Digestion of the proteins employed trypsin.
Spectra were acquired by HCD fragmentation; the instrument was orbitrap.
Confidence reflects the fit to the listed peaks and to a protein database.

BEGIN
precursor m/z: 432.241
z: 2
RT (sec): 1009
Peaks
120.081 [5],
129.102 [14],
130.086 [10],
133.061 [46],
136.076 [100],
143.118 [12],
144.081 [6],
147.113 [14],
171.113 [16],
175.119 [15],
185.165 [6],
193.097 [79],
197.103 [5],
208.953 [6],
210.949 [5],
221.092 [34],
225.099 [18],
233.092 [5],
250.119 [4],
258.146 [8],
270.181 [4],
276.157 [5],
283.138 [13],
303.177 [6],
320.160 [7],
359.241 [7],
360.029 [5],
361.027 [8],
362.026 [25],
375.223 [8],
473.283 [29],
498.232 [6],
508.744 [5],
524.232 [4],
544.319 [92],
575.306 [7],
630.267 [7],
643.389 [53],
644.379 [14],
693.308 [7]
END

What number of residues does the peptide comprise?
The peptide has 8 residues.

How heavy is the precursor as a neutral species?
Applying (m/z − 1.00728) × 2 yields 862.467 Da.

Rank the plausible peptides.
GYVANALR 0.99

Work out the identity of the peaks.
136.076 = imm. Y | 544.319 = y5 | 193.097 = a2 | 643.389 = y6 | 221.092 = b2 | 473.283 = y4 | 171.113 = int VA | 175.119 = y1 | 143.118 = int VA-CO | 359.241 = y3 | 320.160 = b3

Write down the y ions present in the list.
y1, y3, y4, y5 and y6.

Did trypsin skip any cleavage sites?
No site was missed.

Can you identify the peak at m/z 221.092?
What appears at m/z 221.092 is b2, namely the first 2 residues (GY), charge 1+.